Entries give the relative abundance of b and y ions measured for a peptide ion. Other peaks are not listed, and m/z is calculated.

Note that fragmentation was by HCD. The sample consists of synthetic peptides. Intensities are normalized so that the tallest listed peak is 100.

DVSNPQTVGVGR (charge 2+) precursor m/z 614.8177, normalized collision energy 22
    175.1190|2 = y1
    215.1026|31 = b2
    232.1404|16 = y2
    302.1347|10 = b3
    331.2088|3 = y3
    358.7061|1 = y7++
    388.2303|41 = y4
    407.2325|61 = y8++
    416.1776|14 = b4
    464.2540|17 = y9++
    487.2987|12 = y5
    507.7700|19 = y10++
    513.2303|2 = b5
    557.3042|1 = y11++
    588.3464|14 = y6
    641.2889|2 = b6
    716.4050|6 = y7
    742.3366|3 = b7
    813.4577|100 = y8
    841.4050|6 = b8
    898.4265|1 = b9
    927.5007|10 = y9
    997.4949|4 = b10
    1014.5327|21 = y10
    1054.5164|1 = b11

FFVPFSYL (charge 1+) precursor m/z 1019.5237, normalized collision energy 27
    295.1441|20 = b2
    382.1973|7 = y3
    394.2125|6 = b3
    491.2653|2 = b4
    529.2657|5 = y4
    626.3184|100 = y5
    725.3868|13 = y6

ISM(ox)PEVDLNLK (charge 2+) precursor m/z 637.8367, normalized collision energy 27
    147.1128|2 = y1
    201.1234|3 = b2
    260.1969|1 = y2
    348.1588|6 = b3
    374.2398|2 = y3
    464.2609|11 = y8++
    487.3239|4 = y4
    537.7786|26 = y9++
    574.2542|1 = b5
    581.2946|4 = y10++
    602.3508|4 = y5
    673.3225|1 = b6
    701.4192|4 = y6
    830.4618|4 = y7
    901.4335|1 = b8
    927.5146|100 = y8
    1015.4765|1 = b9
    1074.5499|4 = y9
    1161.5820|4 = y10

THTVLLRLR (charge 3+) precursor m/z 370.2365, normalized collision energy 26
    175.1190|3 = y1
    239.1139|19 = b2
    279.1977|1 = y4++
    288.2030|2 = y2
    335.7398|3 = y5++
    340.1616|1 = b3
    385.2740|10 = y6++
    411.2532|1 = b7++
    435.7978|100 = y7++
    439.2299|1 = b4
    444.3041|1 = y3
    467.7953|1 = b8++
    504.3273|7 = y8++
    552.3140|1 = b5
    557.3882|1 = y4
    670.4722|2 = y5
    769.5406|1 = y6
    870.5883|1 = y7

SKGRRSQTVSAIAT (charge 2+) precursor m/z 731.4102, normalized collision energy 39
    120.0655|16 = y1
    191.1026|19 = y2
    216.1343|8 = b2
    400.7279|9 = b7++
    429.2568|13 = b4
    451.2518|15 = b8++
    500.7859|11 = b9++
    544.3020|59 = b10++
    561.3243|3 = y6
    579.8206|100 = b11++
    585.3580|5 = b5
    636.3625|53 = b12++
    671.8811|33 = b13++
    672.3900|22 = b6
    1158.6338|7 = b11

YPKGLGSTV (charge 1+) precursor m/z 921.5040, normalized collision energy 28
    261.1234|28 = b2
    389.2183|71 = b3
    446.2398|32 = b4
    533.2930|23 = y6
    559.3239|76 = b5
    616.3453|46 = b6
    661.3879|100 = y7
    703.3774|61 = b7
    758.4407|73 = y8
    804.4250|40 = b8

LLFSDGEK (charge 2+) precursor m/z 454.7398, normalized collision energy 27
    147.1128|3 = y1
    227.1754|34 = b2
    276.1554|2 = y2
    333.1768|15 = y3
    341.6558|3 = y6++
    374.2438|1 = b3
    398.1978|2 = y7++
    448.2038|5 = y4
    461.2758|1 = b4
    535.2358|18 = y5
    576.3028|1 = b5
    682.3043|100 = y6
    762.3668|1 = b7
    795.3883|17 = y7

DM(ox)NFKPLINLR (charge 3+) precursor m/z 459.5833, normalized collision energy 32
    175.1190|14 = y1
    201.6266|1 = y3++
    258.1686|2 = y4++
    263.0696|18 = b2
    288.2030|8 = y2
    326.6416|1 = b5++
    363.2371|16 = y6++
    375.1680|2 = b6++
    377.1125|10 = b3
    402.2459|54 = y3
    427.2845|8 = y7++
    431.7100|1 = b7++
    500.8188|2 = y8++
    515.3300|52 = y4
    524.1810|6 = b4
    557.8402|5 = y9++
    628.4141|21 = y5
    631.3579|1 = y10++
    652.2759|1 = b5
    725.4669|100 = y6
    749.3287|1 = b6
    853.5618|6 = y7
    862.4128|2 = b7

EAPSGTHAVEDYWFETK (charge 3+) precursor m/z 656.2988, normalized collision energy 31
    147.1128|21 = y1
    201.0870|19 = b2
    248.1605|41 = y2
    355.6790|4 = y5++
    377.2031|16 = y3
    437.2107|3 = y6++
    524.2715|49 = y4
    710.3508|49 = y5
    712.8277|18 = y11++
    791.8622|24 = y13++
    835.3783|77 = y14++
    873.4141|27 = y6
    883.9047|100 = y15++
    919.4232|3 = y16++
    988.4411|26 = y7
    1117.4836|45 = y8
    1216.5521|19 = y9
    1287.5892|15 = y10

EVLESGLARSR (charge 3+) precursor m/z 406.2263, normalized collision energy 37
    175.1190|17 = y1
    209.6297|1 = y3++
    229.1183|6 = b2
    245.1482|3 = y4++
    262.1510|11 = y2
    301.6903|4 = y5++
    330.2010|15 = y6++
    373.7170|100 = y7++
    418.2521|1 = y3
    438.2383|82 = y8++
    489.2892|5 = y4
    494.7803|53 = y9++
    544.3146|4 = y10++
    602.3733|1 = y5
    659.3947|4 = y6
    746.4268|8 = y7
    875.4694|3 = y8

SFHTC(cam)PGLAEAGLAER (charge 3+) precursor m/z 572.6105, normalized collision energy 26
    175.1190|8 = y1
    235.1077|1 = b2
    244.6450|3 = y4++
    273.1557|3 = y5++
    304.1616|9 = y2
    308.6743|5 = y6++
    365.6525|2 = b6++
    372.1666|3 = b3
    375.1987|37 = y3
    394.1632|7 = b7++
    408.7141|3 = y8++
    450.7053|31 = b8++
    473.2143|3 = b4
    486.2238|30 = b9++
    488.2827|19 = y4
    542.2933|10 = y11++
    545.3042|100 = y5
    550.7451|24 = b10++
    586.2637|7 = b11++
    614.7744|5 = b12++
    616.3413|86 = y6
    622.3086|1 = y12++
    633.2449|15 = b5
    741.3619|2 = y14++
    745.3839|68 = y7
    787.3192|17 = b7
    816.4210|38 = y8
    900.4033|26 = b8
    929.5051|3 = y9
    971.4404|20 = b9
    986.5266|4 = y10
    1100.4829|10 = b10
    1171.5200|1 = b11
    1228.5415|3 = b12

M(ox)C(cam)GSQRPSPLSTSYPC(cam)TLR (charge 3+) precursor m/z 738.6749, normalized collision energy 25
    175.1190|11 = y1
    308.0733|19 = b2
    323.6707|29 = y5++
    405.2024|9 = y6++
    460.6893|7 = b8++
    499.2422|6 = y8++
    509.2157|10 = b9++
    542.7582|5 = y9++
    549.2814|8 = y4
    565.7577|36 = b10++
    609.2737|16 = b11++
    646.3341|100 = y5
    647.8267|12 = y11++
    703.3136|15 = b13++
    736.2865|6 = b6
    809.3975|39 = y6
    817.9196|12 = y14++
    896.4294|34 = y7
    920.3713|15 = b8
    925.4649|14 = y16++
    953.9756|76 = y17++
    997.4772|25 = y8
    1033.9910|26 = y18++
    1084.5092|46 = y9
    1130.5082|9 = b10
    1294.6460|8 = y11
    1568.6832|6 = b14